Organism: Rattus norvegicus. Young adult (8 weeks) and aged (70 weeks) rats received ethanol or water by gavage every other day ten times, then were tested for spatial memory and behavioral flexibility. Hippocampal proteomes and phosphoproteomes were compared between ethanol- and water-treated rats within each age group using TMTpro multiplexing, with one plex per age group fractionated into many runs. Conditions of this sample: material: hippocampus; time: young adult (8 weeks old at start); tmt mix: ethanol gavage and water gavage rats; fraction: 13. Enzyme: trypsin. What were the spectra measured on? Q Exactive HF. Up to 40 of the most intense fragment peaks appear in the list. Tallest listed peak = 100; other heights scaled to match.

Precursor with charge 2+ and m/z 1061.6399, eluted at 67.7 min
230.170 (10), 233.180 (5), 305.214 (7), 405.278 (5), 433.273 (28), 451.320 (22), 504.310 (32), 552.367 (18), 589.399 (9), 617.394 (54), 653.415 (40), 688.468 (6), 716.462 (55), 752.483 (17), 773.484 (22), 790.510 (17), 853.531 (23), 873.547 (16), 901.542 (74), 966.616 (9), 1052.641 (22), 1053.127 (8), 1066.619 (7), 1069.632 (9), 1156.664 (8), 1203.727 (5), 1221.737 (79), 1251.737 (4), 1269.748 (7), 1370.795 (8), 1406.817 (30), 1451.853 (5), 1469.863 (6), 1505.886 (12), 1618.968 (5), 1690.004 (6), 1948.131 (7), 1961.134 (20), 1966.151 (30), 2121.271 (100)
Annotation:
305.214	whole tag
405.278	a1
433.273	b1
451.320	y1
504.310	b2
552.367	y2
589.399	a3
617.394	b3
653.415	y3
688.468	a4
716.462	b4
752.483	y4
773.484	b5
853.531	y5
873.547	a6
901.542	b6
966.616	y6
1052.641	prec-18^2+
1053.127	prec-17^2+
1069.632	b8
1156.664	b9
1203.727	y9-18
1221.737	y9
1251.737	b10-18
1269.748	b10
1370.795	b11
1406.817	y11
1451.853	b12-18
1469.863	b12
1505.886	y12
1618.968	y13
1690.004	y14
Likeliest peptide: (tmtpro)-QALVGQPASLTVTTK(tmtpro)
Probability: 99%
Mods: a TMTpro tag on the N-terminus and a TMTpro tag on K15; Elemental formula: C82[13C]14H166N20[15N]4O28; Precursor error: -0.1 ppm; Explained intensity: 77%; Source protein: Tripartite motif-containing protein 3 (Trim3, O70277); Protein's organism: Rattus norvegicus; Order not fixed by the main ion series: P7-A8